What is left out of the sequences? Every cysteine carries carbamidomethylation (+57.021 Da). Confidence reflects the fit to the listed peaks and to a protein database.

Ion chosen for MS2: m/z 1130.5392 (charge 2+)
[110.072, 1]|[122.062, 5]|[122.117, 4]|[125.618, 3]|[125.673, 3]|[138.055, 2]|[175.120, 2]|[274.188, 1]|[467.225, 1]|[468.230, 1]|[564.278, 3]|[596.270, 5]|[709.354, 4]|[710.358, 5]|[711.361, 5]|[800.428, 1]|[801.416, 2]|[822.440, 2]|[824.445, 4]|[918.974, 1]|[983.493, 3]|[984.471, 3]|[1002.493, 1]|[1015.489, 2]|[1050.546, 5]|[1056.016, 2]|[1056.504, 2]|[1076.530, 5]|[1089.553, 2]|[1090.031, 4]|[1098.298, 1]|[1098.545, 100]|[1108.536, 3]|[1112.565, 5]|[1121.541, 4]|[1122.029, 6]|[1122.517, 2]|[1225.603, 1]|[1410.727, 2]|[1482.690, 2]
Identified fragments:
ion	m/z
imm H	110.072
y1	175.120
y17-CH4SO^2+	983.493
y17^2+	1015.489
p-H2O^2+	1121.541
p-NH3^2+	1122.029
b13	1482.690
Candidate peptides: {"TEELNREVAGH[Oxidation]TEQLQM[Oxidation]SR": "speculative, 30%"}

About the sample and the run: Biological source: Homo sapiens. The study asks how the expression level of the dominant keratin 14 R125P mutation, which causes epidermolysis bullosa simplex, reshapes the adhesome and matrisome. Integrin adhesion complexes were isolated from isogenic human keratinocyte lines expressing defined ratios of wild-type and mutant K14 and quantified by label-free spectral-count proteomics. Conditions of this sample: material: integrin adhesion complexes from keratinocytes; time: 72 h culture; extract: DTBP-crosslinked integrin adhesion complex isolation, in-gel trypsin digestion. Enzyme: trypsin. Mass spectrometer used: Q Exactive HF.